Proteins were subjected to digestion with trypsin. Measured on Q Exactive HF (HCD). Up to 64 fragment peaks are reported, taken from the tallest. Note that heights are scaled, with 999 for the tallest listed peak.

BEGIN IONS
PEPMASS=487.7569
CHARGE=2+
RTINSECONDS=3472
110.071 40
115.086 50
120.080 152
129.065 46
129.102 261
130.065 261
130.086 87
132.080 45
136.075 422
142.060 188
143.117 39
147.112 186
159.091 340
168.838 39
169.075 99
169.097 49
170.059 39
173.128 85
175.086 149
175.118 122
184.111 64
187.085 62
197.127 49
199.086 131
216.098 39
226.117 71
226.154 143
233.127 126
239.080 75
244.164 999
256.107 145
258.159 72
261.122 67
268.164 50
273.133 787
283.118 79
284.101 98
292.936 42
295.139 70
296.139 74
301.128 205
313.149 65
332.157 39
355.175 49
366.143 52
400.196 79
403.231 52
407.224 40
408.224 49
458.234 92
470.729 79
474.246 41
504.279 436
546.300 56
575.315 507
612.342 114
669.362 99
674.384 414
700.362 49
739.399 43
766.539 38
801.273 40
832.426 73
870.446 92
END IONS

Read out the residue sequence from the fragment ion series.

With a charge of 2+, the precursor at m/z 487.7569 amounts to 973.499 Da as a neutral molecule.

Starting from water plus a proton (19.018), the y series reads from the C-terminus:
y1 147.112: +128.094 = K
y2 244.164: +97.052 = P
y3 407.224: +163.060 = Y
y4 504.279: +97.055 = P
y5 575.315: +71.036 = A
y6 674.384: +99.069 = V
Delta mass, final y ion to intact peptide (MH+): 300.12 = perhaps H + Y, or N + W (order unknown)

b-ion ladder, read starting at the N-terminus, from a single proton (1.007):
b2 301.128: +300.121 = perhaps H + Y, or N + W (order unknown)
b3 400.196: +99.068 = V

Result: [gap 300.121]VAPYPK, incomplete where a mass is shown.

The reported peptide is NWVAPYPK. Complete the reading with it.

300.121: NW, 300.122 by calculation
Its calculated mass is 973.502 Da, and the precursor gives 973.499.

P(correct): 99%
Annotation: 129.10 (y(1)-H2O), 130.09 (y(1)-NH3), 136.08 (imm(Y)), 147.11 (y(1)), 159.09 (imm(W)), 169.10 (internal AP), 226.15 (y(2)-H2O), 233.13 (internal PY-CO), 244.16 (y(2)), 261.12 (internal PY), 268.16 (internal VAP), 273.13 (a(2)), 283.12 (b(2)-H2O), 284.10 (b(2)-NH3), 301.13 (b(2)), 332.16 (internal APY), 400.20 (b(3)), 407.22 (y(3)), 504.28 (y(4)), 575.32 (y(5)), 674.38 (y(6))